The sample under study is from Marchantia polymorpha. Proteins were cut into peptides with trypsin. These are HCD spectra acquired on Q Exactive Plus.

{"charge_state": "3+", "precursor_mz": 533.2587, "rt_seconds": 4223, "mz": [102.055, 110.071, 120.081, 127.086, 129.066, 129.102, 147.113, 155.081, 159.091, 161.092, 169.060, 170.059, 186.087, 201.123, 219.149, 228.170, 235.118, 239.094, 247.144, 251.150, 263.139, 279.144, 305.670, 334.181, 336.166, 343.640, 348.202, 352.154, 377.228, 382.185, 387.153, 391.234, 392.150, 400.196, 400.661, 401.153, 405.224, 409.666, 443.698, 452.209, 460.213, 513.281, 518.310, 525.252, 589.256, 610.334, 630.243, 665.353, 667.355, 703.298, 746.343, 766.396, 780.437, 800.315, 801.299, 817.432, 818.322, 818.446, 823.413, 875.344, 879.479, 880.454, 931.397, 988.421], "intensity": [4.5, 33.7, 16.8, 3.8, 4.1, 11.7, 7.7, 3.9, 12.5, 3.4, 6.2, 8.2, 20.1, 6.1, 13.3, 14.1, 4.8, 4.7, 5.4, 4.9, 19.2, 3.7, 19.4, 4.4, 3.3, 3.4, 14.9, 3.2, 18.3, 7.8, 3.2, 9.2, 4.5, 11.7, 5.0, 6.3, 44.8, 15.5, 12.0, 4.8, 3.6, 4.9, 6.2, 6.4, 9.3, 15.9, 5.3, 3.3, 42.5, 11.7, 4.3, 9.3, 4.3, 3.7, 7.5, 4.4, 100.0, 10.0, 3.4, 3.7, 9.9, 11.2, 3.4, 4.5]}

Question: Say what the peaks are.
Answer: [(102.06, "E immonium"), (110.07, "H immonium"), (120.08, "F immonium"), (127.09, "int(GP-CO)"), (155.08, "int(GP)"), (161.09, "a2"), (235.12, "int(HP)"), (251.15, "int(LH)"), (263.14, "y2"), (305.67, "y5^2"), (334.18, "y6^2"), (343.64, "b6-NH3^2"), (348.20, "int(PLH)"), (352.15, "b6^2"), (382.19, "y3-H2O"), (400.20, "y3"), (400.66, "b7-H2O^2"), (401.15, "b7-NH3^2"), (405.22, "int(GPLH)"), (409.67, "b7^2"), (460.21, "b4"), (513.28, "y4"), (589.26, "b5"), (610.33, "y5"), (667.36, "y6"), (703.30, "b6"), (780.44, "y7"), (800.32, "b7-H2O"), (801.30, "b7-NH3"), (818.32, "b7"), (988.42, "b9")]

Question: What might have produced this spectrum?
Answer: STRDENDLGPLHPF (confidence 99%)